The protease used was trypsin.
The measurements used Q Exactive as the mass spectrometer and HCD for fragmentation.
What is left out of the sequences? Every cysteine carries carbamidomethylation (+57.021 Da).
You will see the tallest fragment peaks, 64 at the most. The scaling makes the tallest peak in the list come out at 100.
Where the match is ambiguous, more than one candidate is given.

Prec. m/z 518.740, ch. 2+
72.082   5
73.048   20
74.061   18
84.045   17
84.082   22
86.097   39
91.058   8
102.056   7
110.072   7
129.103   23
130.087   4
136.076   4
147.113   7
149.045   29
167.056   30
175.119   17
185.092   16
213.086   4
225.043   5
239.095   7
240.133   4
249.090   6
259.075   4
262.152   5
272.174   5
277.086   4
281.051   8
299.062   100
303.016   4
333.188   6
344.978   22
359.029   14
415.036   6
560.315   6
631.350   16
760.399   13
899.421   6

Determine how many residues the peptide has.
It has 9 residues.

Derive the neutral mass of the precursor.
Take the m/z, subtract 1.00728, multiply what remains by 2, and you get 1035.465 Da.

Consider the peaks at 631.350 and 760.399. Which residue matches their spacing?
The gap amounts to 129.049; the matching residue is glutamate (E) at residue mass 129.043.

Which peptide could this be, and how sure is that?
M[+15.9949]EEANLASR, probability 99%

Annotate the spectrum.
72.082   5 ?
73.048   20 ?
74.061   18 ?
84.045   17 immonium E-H2O
84.082   22 ?
86.097   39 immonium L/I
91.058   8 ?
102.056   7 immonium E
110.072   7 ?
129.103   23 ?
130.087   4 ?
136.076   4 ?
147.113   7 ?
149.045   29 ?
167.056   30 ?
175.119   17 y1
185.092   16 ?
213.086   4 b2-CH4SO
225.043   5 ?
239.095   7 ?
240.133   4 ?
249.090   6 a2
259.075   4 b2-H2O
262.152   5 y2
272.174   5 ?
277.086   4 b2
281.051   8 ?
299.062   100 ?
303.016   4 ?
333.188   6 y3
344.978   22 ?
359.029   14 ?
415.036   6 ?
560.315   6 y5
631.350   16 y6
760.399   13 y7
899.421   6 ?

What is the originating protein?
Splicing factor, arginine/serine-rich 19 (SCAF1, Q9H7N4), residues 1113 to 1121.

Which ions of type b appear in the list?
b2.

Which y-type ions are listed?
y1, y2, y3, y5, y6 and y7.

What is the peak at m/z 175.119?
That peak, m/z 175.119, is y1: the last residue (R), charge 1+.